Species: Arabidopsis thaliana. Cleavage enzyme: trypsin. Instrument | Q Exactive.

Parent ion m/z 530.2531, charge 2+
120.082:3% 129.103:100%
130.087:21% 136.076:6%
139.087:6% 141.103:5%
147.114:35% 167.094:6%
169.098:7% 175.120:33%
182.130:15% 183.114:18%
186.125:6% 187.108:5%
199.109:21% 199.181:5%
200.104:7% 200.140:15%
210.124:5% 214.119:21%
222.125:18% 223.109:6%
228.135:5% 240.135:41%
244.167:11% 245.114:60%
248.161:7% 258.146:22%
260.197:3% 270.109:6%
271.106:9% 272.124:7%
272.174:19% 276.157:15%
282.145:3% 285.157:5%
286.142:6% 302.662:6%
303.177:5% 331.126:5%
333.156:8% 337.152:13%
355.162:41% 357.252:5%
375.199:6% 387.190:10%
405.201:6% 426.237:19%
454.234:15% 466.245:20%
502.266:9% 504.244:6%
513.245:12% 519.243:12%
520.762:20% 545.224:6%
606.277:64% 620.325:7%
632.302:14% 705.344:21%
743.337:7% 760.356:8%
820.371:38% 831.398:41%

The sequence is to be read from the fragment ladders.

From precursor m/z 530.2531 and charge 2+, the neutral mass comes to 1058.492 Da.

y series (read from the C-terminus; start 19.018, water plus a proton):
y1 147.114: +128.096 = K
y2 276.157: +129.043 = E
y3 405.201: +129.044 = E
y4 519.243: +114.042 = N
y5 606.277: +87.034 = S
y6 705.344: +99.067 = V
y7 820.371: +115.027 = D
Gap from the last y ion to MH+: 239.13 = a gap (residues unknown)

b series, reading in from the N-terminus, initial value a proton (1.007):
b? 240.135: +239.128 = a gap (residues unknown)
b? 355.162: +115.027 = D
b? 454.234: +99.072 = V

Result: {239.128}DVSNEEK, incomplete where a mass is shown.

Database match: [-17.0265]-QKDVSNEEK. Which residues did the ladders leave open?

[-17.0265]-QK weighs 239.127, for the gap of 239.128.
Total: 1058.488 Da calculated, 1058.492 Da from the precursor.

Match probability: 99%
Marked peaks: 129.103: y1-H2O, 130.087: y1-NH3, 147.114: y1, 222.125: b2-H2O, 223.109: b2-NH3, 240.135: b2, 258.146: y2-H2O, 276.157: y2, 331.126: int(SNE), 337.152: b3-H2O, 355.162: b3, 387.190: y3-H2O, 405.201: y3, 426.237: a4, 454.234: b4, 519.243: y4, 606.277: y5, 705.344: y6, 820.371: y7